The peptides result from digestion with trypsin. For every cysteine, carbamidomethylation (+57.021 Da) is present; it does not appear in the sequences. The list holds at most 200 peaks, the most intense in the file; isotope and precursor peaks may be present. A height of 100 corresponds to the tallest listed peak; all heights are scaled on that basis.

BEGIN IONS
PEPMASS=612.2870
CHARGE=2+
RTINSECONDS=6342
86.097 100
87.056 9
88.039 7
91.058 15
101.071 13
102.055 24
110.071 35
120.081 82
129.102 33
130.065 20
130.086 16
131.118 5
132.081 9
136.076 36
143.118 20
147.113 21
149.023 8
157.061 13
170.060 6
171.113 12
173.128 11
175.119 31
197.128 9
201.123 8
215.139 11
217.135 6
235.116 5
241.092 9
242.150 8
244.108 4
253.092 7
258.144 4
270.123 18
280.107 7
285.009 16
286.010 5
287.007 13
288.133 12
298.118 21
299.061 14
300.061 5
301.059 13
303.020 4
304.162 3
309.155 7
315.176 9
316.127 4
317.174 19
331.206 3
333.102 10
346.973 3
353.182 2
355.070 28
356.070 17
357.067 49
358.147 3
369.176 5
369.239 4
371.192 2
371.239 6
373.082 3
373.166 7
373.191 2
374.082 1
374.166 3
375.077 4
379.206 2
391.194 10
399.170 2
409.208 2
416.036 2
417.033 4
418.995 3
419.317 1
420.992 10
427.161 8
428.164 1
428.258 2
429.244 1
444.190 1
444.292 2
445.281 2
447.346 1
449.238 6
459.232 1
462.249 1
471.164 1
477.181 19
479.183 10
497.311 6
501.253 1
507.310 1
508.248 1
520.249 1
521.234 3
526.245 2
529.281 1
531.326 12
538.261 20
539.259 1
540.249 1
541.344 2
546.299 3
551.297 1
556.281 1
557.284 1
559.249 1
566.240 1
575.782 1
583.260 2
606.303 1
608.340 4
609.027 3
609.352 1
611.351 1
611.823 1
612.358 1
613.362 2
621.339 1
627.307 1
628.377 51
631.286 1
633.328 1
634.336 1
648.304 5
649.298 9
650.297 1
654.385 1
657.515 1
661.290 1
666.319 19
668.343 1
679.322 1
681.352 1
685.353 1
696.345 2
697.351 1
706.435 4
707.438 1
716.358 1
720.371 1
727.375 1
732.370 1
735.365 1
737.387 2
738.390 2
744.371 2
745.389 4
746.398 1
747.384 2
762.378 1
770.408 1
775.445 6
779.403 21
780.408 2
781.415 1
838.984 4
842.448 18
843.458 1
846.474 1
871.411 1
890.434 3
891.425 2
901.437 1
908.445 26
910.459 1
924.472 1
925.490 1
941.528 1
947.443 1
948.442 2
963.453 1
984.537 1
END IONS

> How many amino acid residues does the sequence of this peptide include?
Peptide length = 9 residues.

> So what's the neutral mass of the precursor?
The value is 1222.559 Da, the product of (m/z − 1.00728) and 2.

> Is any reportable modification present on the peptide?
None to report.

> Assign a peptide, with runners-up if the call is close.
1. EWELQFSER: very high

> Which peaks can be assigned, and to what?
175.12 (y1) | 304.16 (y2) | 391.19 (y3) | 538.26 (y4) | 666.32 (y5) | 779.40 (y6) | 908.45 (y7) | 316.13 (b2) | 520.25 (y4-H2O) | 521.23 (y4-NH3) | 648.30 (y5-H2O) | 649.30 (y5-NH3) | 762.38 (y6-NH3) | 890.43 (y7-H2O) | 891.43 (y7-NH3) | 298.12 (b2-H2O) | 427.16 (b3-H2O) | 540.25 (b4-H2O) | 102.06 (a1) | 288.13 (a2) | 353.18 (internal ELQ-H2O) | 371.19 (internal ELQ) | 86.10 (immonium L/I) | 101.07 (immonium Q) | 120.08 (immonium F) | 428.16 (b3-H2O+i) | 539.26 (y4+i) | 650.30 (y5-NH3+i) | 780.41 (y6+i) | 781.42 (y6+2i)

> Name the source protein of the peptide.
Putative membrane associated progesterone receptor (G4V9R2), residues 142 to 150.

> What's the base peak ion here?
The annotation at m/z 86.097 is immonium L/I, which stands for the immonium ion of leucine or isoleucine.